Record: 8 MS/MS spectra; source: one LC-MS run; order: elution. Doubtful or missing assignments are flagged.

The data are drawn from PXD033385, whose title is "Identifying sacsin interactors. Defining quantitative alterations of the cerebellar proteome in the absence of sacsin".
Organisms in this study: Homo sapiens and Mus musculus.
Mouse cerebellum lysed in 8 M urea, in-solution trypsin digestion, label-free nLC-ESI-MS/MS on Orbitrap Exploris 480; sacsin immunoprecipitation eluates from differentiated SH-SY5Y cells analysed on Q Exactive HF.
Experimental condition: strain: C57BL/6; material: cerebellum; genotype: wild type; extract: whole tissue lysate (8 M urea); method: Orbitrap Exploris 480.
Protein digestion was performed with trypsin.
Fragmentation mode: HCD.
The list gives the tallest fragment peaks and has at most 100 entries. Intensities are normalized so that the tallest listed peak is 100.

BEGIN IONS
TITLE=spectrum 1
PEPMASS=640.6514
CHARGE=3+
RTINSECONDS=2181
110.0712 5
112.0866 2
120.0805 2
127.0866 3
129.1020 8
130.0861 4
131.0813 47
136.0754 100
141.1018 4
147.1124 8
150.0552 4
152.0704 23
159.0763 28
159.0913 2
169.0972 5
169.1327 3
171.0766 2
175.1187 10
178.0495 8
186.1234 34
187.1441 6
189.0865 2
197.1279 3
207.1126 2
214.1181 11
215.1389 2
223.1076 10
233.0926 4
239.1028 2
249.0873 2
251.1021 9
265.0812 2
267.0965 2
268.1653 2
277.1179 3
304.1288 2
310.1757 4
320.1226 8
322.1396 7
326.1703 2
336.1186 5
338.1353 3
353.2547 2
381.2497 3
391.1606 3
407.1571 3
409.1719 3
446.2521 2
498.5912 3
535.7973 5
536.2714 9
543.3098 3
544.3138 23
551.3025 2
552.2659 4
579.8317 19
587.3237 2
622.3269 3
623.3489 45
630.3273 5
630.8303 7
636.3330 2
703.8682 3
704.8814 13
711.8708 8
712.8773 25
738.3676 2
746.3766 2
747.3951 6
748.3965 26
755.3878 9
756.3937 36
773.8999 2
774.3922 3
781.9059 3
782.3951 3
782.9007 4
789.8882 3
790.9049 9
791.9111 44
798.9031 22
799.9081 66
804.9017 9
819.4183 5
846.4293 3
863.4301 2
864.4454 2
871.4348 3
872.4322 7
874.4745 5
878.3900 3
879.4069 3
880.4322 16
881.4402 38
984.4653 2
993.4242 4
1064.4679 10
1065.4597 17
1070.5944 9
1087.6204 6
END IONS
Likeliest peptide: no reliable match

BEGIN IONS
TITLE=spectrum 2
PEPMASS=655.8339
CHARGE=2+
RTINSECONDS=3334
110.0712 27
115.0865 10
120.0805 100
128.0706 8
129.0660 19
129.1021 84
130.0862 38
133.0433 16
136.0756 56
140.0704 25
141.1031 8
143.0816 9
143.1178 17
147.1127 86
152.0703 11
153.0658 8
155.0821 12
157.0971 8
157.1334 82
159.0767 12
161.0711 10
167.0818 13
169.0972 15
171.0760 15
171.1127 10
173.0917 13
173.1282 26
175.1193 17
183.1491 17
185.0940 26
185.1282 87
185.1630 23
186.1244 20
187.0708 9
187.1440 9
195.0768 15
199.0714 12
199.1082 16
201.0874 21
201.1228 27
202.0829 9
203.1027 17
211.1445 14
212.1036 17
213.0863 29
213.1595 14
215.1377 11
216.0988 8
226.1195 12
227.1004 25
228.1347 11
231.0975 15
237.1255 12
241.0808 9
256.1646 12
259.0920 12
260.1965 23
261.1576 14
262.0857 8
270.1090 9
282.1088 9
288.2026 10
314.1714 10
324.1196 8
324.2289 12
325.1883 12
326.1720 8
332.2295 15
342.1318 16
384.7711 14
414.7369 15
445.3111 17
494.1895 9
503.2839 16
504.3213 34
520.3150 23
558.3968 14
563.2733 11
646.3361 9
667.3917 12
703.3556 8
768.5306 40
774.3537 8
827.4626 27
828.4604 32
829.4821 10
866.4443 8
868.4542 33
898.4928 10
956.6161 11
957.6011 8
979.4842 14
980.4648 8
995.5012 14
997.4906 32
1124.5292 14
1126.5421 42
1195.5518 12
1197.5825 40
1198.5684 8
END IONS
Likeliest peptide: IAEESNFP(+15.99)FIK
Conf.: moderate, 70%
Peak annotations: 120.0805: Imm-F; 129.1021: y1-H2O; 130.0862: y1-NH3; 147.1127: y1; 157.1334: a2; 185.1282: b2; 260.1965: y2; 314.1714: b3; 503.2839: y4-NH3; 520.3150: y4; 868.4542: y7; 979.4842: y8-H2O; 980.4648: y8-NH3; 997.4906: y8; 1126.5421: y9; 1197.5825: y10

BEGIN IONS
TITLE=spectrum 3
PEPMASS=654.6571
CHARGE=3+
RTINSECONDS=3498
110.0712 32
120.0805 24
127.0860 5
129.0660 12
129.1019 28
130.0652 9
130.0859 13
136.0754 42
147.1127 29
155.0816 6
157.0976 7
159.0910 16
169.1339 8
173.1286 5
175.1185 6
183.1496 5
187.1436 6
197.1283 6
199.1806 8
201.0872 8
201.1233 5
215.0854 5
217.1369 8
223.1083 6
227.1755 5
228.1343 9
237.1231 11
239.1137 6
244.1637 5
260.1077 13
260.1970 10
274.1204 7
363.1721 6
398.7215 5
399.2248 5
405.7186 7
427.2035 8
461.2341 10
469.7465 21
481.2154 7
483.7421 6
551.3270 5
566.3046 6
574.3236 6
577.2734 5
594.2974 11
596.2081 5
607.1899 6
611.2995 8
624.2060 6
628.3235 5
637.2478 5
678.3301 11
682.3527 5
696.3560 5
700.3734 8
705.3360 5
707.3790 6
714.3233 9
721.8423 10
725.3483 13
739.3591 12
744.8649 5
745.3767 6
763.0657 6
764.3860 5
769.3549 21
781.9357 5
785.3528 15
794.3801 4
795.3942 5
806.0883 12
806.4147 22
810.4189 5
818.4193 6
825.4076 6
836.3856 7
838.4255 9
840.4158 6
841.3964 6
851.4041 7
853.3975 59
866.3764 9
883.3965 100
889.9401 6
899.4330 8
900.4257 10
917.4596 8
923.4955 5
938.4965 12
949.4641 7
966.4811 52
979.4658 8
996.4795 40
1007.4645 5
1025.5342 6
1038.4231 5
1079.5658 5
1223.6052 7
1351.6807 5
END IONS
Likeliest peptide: GAMITHQNIINDCSGFIK
Conf.: very strong, 99%
Peak annotations: 110.0712: Imm-H; 120.0805: Imm-F; 129.0660: b2; 129.1019: y1-H2O; 130.0859: y1-NH3; 147.1127: y1; 199.1806: internal-II-CO; 227.1755: internal-II; 228.1343: internal-NI; 239.1137: internal-TH; 260.1077: b3; 260.1970: y2; 427.2035: b8^2; 481.2154: internal-THQN; 483.7421: b9^2; 551.3270: y5; 611.2995: b6; 739.3591: b7; 744.8649: y13^2; 769.3549: y7; 795.3942: y14^2; 825.4076: a8; 836.3856: b8-NH3; 853.3975: b8; 866.3764: y8-NH3; 883.3965: y8; 899.4330: b17-H2O^2; 917.4596: y16^2; 949.4641: b9-NH3; 966.4811: b9; 979.4658: y9-NH3; 996.4795: y9; 1079.5658: b10; 1223.6052: y11; 1351.6807: y12

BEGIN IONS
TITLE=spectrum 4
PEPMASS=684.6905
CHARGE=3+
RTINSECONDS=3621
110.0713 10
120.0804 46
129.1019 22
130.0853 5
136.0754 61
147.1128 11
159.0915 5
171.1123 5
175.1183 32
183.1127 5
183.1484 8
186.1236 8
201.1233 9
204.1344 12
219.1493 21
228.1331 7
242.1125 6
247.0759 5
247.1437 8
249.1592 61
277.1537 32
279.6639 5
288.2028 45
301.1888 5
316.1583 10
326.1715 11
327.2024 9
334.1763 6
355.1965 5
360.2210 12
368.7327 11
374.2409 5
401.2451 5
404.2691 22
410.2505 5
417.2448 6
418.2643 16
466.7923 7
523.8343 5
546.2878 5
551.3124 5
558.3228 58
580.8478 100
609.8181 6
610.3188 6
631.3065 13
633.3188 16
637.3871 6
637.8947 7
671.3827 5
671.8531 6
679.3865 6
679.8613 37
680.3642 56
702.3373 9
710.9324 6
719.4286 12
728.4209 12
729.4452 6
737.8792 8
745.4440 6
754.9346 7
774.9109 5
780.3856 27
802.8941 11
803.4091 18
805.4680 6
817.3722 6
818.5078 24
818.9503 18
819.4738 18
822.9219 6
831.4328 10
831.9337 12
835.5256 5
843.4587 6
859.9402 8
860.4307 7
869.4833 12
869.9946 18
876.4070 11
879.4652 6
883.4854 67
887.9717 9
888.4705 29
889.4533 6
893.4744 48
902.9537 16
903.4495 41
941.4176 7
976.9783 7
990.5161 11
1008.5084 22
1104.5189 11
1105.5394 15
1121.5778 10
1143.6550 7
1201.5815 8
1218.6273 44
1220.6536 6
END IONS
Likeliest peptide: LYLN(+0.98)SNKLDFDGLPSGIGK
Conf.: weak, 55%
Alternatives: LYLNSN(+0.98)KLDFDGLPSGIGK (very weak, 35%)
Same sequence; the site is what is uncertain.
Peak annotations for the first candidate: 120.0804: Imm-F; 129.1019: y1-H2O; 130.0853: y1-NH3; 136.0754: Imm-Y; 147.1128: y1; 186.1236: y2-H2O; 204.1344: y2; 228.1331: internal-GIG; 242.1125: internal-PSG; 249.1592: a2; 277.1537: b2; 279.6639: y6^2; 327.2024: y7-H2O^2; 355.1965: internal-GLPS; 374.2409: y4; 558.3228: y6; 609.8181: y12^2; 610.3188: y12^2 iso1; 728.4209: y8; 822.9219: y16-H2O^2; 831.9337: y16^2; 843.4587: y9; 879.4652: y17-H2O^2; 888.4705: y17^2; 990.5161: y10; 1105.5394: y11; 1218.6273: y12

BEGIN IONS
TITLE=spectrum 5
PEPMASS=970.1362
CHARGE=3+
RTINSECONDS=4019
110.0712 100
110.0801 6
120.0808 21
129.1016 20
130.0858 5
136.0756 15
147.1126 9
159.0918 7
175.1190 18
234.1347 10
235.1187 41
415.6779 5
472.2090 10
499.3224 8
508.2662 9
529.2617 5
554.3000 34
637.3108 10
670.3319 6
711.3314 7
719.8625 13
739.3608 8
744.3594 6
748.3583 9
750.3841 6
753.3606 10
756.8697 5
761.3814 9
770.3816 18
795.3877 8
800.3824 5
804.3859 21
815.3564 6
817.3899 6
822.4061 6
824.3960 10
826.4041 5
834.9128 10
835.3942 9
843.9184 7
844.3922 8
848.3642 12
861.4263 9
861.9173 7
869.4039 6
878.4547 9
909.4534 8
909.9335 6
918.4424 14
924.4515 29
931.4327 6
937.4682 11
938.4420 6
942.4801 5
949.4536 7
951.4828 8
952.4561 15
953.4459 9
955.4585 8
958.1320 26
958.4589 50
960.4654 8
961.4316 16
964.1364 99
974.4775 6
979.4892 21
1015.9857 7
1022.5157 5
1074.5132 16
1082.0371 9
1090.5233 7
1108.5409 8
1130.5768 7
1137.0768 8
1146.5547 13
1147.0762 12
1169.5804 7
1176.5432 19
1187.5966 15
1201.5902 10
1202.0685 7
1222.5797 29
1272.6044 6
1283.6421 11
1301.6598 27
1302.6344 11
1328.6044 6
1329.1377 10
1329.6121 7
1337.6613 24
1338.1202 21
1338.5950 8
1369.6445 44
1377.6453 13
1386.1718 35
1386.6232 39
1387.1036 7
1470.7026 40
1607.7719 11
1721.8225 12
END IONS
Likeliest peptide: HPNGTQ(-17.03)ETILLNHTFNETQIEWFR
Conf.: weak, 50%
Alternatives: HPN(-17.03)GTQETILLNHTFNETQIEWFR (very weak, 20%)
Same sequence; the site is what is uncertain.
Peak annotations for the first candidate: 110.0712: Imm-H; 120.0808: Imm-F; 159.0918: Imm-W; 175.1190: y1; 235.1187: b2; 415.6779: b8-H2O^2; 472.2090: b9-H2O^2; 508.2662: y3; 529.2617: b10-NH3^2; 637.3108: y4; 711.3314: b13-NH3^2; 719.8625: b13^2; 750.3841: y5; 761.3814: b14-H2O^2; 770.3816: b14^2; 795.3877: y12-H2O^2; 804.3859: y12^2; 834.9128: b15-H2O^2; 835.3942: b15-NH3^2; 843.9184: b15^2; 848.3642: b8; 861.4263: y6-NH3; 878.4547: y6; 924.4515: y23^3; 961.4316: b9; 964.1364: precursor-H2O^3; 974.4775: y15^2; 979.4892: y7; 1015.9857: b18^2; 1022.5157: y16-NH3^2; 1074.5132: b10; 1090.5233: y8-H2O; 1108.5409: y8; 1137.0768: y18-H2O^2; 1169.5804: b11-H2O; 1187.5966: b11; 1201.5902: y19^2; 1222.5797: y9; 1283.6421: b12-H2O; 1301.6598: b12; 1329.1377: y22-NH3^2; 1337.6613: y22^2; 1369.6445: y10; 1377.6453: y23-NH3^2; 1386.1718: y23^2; 1470.7026: y11; 1607.7719: y12; 1721.8225: y13

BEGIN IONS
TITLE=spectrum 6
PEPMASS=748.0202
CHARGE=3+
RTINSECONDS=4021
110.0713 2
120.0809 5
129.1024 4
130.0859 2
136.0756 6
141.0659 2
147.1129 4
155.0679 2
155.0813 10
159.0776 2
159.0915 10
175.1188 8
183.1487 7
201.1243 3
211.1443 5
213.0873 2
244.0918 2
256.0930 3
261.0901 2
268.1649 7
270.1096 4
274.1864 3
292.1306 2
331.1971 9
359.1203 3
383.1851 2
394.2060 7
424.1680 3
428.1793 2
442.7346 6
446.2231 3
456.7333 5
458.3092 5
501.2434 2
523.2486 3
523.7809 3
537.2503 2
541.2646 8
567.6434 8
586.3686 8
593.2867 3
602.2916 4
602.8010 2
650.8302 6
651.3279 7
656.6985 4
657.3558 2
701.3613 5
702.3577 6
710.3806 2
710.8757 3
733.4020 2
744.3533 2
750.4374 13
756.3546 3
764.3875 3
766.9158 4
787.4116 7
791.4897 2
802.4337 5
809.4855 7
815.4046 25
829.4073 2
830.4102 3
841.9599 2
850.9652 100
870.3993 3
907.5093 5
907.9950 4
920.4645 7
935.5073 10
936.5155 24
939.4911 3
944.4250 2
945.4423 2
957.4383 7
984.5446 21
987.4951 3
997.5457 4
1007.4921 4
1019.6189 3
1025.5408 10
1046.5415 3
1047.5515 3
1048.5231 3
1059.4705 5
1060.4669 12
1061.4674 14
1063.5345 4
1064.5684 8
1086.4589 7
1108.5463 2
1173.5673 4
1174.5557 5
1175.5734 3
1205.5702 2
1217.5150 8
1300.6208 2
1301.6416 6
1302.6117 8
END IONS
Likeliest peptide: YREVN(-17.03)GLPIMESNYFDPSK
Conf.: moderate, 65%
Peak annotations: 120.0809: Imm-F; 129.1024: y1-H2O; 130.0859: y1-NH3; 136.0756: Imm-Y; 147.1129: y1; 331.1971: y3; 446.2231: y4; 456.7333: b8^2; 593.2867: y5; 756.3546: y6; 787.4116: a7; 815.4046: b7; 870.3993: y7; 957.4383: y8; 997.5457: a9; 1025.5408: b9; 1217.5150: y10

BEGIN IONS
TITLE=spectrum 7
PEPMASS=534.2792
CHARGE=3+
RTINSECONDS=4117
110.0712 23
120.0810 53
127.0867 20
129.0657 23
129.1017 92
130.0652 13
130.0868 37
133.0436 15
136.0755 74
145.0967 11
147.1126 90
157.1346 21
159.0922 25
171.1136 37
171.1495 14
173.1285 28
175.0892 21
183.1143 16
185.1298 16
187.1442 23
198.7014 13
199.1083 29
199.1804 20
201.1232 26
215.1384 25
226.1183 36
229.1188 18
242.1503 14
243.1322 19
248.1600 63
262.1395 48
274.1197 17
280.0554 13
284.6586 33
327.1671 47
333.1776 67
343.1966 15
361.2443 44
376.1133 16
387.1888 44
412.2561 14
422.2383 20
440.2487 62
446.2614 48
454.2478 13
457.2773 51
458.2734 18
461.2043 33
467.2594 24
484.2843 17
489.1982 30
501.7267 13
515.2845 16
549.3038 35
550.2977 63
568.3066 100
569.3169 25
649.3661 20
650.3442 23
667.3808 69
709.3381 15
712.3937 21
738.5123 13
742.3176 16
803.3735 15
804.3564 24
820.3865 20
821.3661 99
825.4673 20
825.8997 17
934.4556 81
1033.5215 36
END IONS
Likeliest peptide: TPAGLQVLN(-17.03)DYLADK
Conf.: moderate, 70%
Peak annotations: 129.0657: internal-AG; 129.1017: y1-H2O; 130.0868: y1-NH3; 136.0755: Imm-Y; 147.1126: y1; 157.1346: internal-LA-CO; 171.1136: a2; 185.1298: internal-LA; 199.1083: b2; 226.1183: internal-PAG; 242.1503: a3; 262.1395: y2; 327.1671: b4; 333.1776: y3; 376.1133: internal-N(-17.03)DY; 412.2561: a5; 422.2383: b5-H2O; 440.2487: b5; 446.2614: y4; 467.2594: internal-PAGLQ; 489.1982: internal-LN(-17.03)DY; 550.2977: b6-H2O; 568.3066: b6; 649.3661: b7-H2O; 650.3442: b7-NH3; 667.3808: b7; 821.3661: y7; 934.4556: y8; 1033.5215: y9

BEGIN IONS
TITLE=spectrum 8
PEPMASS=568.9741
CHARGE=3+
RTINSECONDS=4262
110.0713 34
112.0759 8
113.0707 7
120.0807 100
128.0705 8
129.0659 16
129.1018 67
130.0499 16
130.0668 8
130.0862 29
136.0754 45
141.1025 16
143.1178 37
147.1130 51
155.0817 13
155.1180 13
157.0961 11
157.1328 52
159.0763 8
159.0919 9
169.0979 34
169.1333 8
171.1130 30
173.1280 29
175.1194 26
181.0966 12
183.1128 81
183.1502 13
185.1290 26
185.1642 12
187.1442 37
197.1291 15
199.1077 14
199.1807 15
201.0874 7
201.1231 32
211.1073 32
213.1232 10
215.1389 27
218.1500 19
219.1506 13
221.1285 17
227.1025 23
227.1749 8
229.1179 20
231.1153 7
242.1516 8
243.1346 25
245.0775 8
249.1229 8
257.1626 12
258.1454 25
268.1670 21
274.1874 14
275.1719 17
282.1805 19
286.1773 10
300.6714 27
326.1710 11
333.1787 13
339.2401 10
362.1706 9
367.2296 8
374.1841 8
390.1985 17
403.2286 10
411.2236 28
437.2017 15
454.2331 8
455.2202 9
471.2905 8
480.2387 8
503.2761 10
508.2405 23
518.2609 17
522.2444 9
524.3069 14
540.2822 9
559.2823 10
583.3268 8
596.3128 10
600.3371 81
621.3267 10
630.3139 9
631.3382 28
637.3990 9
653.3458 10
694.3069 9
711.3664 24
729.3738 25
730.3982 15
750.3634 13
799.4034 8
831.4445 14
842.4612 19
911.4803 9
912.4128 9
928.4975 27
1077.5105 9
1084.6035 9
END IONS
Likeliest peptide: EVEPALE(-18.01)LLEPIDQK
Conf.: moderate, 70%
Alternatives: EVE(-18.01)PALELLEPIDQK (very weak, 15%)
Same sequence; the site is what is uncertain.
Peak annotations for the first candidate: 129.1018: y1-H2O; 130.0862: y1-NH3; 147.1130: y1; 201.1231: a2; 211.1073: b2-H2O; 229.1179: b2; 257.1626: y2-H2O; 258.1454: y2-NH3; 275.1719: y2; 282.1805: internal-PAL; 300.6714: y5^2; 326.1710: internal-VEP; 390.1985: y3; 411.2236: internal-EPAL; 437.2017: b4-H2O; 454.2331: internal-PIDQ; 455.2202: b4; 503.2761: y4; 508.2405: b5-H2O; 600.3371: y5; 621.3267: b6-H2O; 711.3664: y6-H2O; 729.3738: y6; 730.3982: y13-NH3^2; 750.3634: b7; 842.4612: y7